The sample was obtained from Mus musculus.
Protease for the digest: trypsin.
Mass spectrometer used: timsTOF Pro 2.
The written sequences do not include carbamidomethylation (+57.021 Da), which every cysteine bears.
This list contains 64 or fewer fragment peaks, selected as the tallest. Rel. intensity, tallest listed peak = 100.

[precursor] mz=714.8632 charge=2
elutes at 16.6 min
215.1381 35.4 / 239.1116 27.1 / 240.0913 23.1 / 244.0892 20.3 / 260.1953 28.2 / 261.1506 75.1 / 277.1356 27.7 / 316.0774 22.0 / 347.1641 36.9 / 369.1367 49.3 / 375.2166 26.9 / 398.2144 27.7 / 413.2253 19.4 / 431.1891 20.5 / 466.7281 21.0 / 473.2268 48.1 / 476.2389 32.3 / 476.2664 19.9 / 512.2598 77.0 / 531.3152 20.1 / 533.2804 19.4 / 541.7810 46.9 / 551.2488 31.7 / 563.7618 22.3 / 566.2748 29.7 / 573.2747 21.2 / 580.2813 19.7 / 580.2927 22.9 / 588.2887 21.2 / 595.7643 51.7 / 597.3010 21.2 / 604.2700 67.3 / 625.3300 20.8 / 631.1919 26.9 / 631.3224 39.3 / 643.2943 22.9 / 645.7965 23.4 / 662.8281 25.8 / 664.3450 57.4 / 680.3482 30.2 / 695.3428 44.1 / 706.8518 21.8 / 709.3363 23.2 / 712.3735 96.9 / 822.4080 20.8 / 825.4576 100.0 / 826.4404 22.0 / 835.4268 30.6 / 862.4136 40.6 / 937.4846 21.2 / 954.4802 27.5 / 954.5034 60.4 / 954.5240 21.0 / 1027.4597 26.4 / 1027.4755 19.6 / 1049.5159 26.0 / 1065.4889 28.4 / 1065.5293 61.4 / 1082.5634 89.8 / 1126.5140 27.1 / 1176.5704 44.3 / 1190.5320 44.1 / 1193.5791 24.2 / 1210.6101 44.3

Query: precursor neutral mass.
The value is 1427.712 Da, the product of (m/z − 1.00728) and 2.

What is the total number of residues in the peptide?
Length: 12 residues.

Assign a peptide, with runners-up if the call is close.
AFQQEISLNHNK
Certainty: secure

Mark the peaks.
- 825.4576: y7
- 712.3735: y6
- 1082.5634: y9
- 512.2598: y4
- 261.1506: y2
- 604.2700: b5
- 1065.5293: y9-NH3
- 954.5034: y8
- 541.7810: y9^2
- 1210.6101: y10
- 695.3428: y6-NH3
- 398.2144: y3
- 1193.5791: y10-NH3
- 597.3010: y10-NH3^2
- 937.4846: y8-NH3
- 625.3300: y5
- 413.2253: y7^2
- 533.2804: y9-NH3^2